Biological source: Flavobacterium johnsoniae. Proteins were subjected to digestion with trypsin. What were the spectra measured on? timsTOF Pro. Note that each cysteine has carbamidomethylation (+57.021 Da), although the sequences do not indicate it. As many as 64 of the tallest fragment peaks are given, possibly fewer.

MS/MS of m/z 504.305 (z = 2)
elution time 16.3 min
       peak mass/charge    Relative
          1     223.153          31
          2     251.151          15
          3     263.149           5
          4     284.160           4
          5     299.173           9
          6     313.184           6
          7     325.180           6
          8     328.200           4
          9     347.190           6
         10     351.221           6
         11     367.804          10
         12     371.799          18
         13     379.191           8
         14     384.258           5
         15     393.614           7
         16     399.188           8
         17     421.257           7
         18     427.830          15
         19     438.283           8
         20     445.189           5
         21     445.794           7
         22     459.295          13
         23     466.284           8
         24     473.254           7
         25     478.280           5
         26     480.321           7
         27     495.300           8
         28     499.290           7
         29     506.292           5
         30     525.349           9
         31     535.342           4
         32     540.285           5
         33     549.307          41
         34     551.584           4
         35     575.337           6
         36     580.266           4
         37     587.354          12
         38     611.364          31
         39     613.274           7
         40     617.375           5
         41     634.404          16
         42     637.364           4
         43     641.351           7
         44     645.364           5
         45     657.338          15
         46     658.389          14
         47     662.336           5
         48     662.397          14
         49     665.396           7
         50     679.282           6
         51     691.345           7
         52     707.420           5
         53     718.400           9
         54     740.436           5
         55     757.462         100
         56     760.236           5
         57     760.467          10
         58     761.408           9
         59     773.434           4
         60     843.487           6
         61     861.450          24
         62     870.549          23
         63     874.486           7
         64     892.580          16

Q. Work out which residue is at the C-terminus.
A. Lysine, K.

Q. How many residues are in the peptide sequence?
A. Its length is 9 residues.

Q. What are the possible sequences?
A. HIVAQLQAK, confident, 99%

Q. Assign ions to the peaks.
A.
- 757.46: y7
- 549.31: b5
- 223.15: a2
- 870.55: y8
- 634.40: a6
- 251.15: b2
- 662.40: b6
- 658.39: y6
- 459.30: y4
- 587.35: y5
- 299.17: internal VAQ
- 495.30: p-H2O^2
- 421.26: b4
- 843.49: b8-H2O
- 740.44: y7-NH3
- 645.36: b6-NH3
- 773.43: b7-NH3
- 328.20: y3-H2O

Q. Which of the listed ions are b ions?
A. b2, b4, b5 and b6.

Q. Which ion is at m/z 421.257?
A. m/z 421.257 = b4; the first 4 residues (HIVA), charge 1+.